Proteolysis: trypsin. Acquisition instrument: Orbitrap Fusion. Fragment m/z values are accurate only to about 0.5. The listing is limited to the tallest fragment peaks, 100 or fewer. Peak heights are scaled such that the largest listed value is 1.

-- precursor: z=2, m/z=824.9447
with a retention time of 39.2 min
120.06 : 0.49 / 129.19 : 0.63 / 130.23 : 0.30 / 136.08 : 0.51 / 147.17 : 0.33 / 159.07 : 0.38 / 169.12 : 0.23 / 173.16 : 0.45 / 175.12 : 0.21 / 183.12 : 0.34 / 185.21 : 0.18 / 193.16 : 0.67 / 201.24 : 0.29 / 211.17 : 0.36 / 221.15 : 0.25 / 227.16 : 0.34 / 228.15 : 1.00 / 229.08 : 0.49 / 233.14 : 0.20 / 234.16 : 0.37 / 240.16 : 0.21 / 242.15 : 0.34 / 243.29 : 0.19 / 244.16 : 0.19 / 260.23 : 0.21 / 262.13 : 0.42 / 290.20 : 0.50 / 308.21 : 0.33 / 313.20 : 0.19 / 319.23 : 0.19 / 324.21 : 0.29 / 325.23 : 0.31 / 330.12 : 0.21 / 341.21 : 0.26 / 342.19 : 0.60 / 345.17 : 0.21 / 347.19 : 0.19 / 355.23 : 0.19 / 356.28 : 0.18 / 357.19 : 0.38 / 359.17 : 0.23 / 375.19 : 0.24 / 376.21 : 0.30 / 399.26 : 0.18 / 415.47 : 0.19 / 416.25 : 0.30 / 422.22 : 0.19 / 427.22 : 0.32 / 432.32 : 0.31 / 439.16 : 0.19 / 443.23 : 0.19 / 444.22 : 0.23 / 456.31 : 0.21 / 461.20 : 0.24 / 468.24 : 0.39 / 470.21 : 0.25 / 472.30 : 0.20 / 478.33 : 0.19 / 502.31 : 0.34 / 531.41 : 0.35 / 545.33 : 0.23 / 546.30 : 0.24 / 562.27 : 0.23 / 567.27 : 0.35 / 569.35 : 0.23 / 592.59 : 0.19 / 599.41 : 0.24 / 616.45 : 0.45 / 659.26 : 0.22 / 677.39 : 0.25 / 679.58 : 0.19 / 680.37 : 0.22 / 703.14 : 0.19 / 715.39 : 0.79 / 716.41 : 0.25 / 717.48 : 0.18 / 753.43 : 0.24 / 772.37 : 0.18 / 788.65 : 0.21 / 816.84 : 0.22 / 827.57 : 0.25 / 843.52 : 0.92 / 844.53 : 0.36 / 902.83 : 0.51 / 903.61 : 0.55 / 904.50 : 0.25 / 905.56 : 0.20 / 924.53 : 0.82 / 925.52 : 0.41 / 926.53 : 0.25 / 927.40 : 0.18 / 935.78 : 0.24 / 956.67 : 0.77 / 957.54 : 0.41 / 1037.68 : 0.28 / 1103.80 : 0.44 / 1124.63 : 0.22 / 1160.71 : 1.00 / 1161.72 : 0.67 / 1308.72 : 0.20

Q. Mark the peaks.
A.
y1+ +K 147.17
y2+ +L 260.23
y4+ +NQ 502.31
y5+ +N 616.45
y6+ +V 715.39
y7+ +Q 843.52
y8+ +I 956.67
y9+ +F 1103.80
y10+ +G 1160.71
b2+ +IN 228.15
b3+ +N 342.19
b5+ +FG 546.30
y1-H2O+ 129.19
y2-H2O+ 242.15
y5-NH3+ 599.41
b2-NH3+ 211.17
b3-H2O+ 324.21
b3-NH3+ 325.23
b4-NH3+ 472.30
a4+ 461.20
imm. F 120.06
y6+ iso1 716.41
y7+ iso1 844.53
y8+ iso1 957.54
y10+ iso1 1161.72

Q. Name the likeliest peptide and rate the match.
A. INNFGFIQVNNQLK (very strong)

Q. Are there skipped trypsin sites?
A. There are none.

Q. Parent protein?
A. Dihydrolipoyl dehydrogenase (lpdA, P57303), residues 289 to 302.

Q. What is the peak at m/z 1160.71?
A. Ion y10+ is the peak at m/z 1160.71: the last 10 residues (GFIQVNNQLK), charge 1+.